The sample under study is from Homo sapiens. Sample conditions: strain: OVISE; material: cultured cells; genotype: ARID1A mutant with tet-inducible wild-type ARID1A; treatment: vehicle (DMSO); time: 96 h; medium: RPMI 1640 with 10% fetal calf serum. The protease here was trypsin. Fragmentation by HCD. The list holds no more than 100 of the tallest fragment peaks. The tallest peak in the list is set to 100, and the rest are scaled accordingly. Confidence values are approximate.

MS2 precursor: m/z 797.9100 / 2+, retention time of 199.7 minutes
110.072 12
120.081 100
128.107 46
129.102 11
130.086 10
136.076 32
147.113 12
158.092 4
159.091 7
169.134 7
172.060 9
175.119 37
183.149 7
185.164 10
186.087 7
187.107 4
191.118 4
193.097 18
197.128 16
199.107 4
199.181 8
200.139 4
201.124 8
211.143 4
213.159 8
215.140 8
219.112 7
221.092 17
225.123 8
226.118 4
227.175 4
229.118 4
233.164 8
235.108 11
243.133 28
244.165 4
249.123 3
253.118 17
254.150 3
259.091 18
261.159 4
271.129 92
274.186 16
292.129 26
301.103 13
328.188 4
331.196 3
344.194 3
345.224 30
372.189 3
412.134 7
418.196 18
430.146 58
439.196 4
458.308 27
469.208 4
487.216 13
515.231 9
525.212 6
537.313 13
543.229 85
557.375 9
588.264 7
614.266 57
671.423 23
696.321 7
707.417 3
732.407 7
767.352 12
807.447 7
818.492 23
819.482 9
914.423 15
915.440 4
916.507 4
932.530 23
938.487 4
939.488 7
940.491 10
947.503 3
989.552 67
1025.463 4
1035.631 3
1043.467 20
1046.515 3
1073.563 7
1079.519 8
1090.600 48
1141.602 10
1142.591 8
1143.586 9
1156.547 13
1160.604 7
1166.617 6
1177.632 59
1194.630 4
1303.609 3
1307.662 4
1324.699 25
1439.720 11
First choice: [Acetyl]-LDFSTGNFNVLAVR
Confidence: very strong
Close rivals: -
Elemental formula: C72H111N19O22
Monoisotopic mass: 1593.8151 Da
Precursor error: -6.1 ppm
Bonds covered: 13 of 13
Source protein: Translocating chain-associated membrane protein 1 (TRAM1, Q15629)
Residues: 284-297
Peak assignments:
imm. F	120.08
a_1	128.11
y_1-NH3	158.09
y_1	175.12
VL-CO internal	185.16
VL internal	213.16
FS internal	235.11
a_2	243.13
b_2-H2O	253.12
b_2	271.13
y_2	274.19
y_3	345.22
b_3	418.20
y_4	458.31
b_4-H2O	487.22
y_5	557.38
b_5-H2O	588.26
y_6	671.42
y_7	818.49
y_8	932.53
y_9	989.55
y_10-NH3	1073.56
y_10	1090.60
y_11-NH3	1160.60
y_11	1177.63
y_12-NH3	1307.66
y_12	1324.70
y_13	1439.72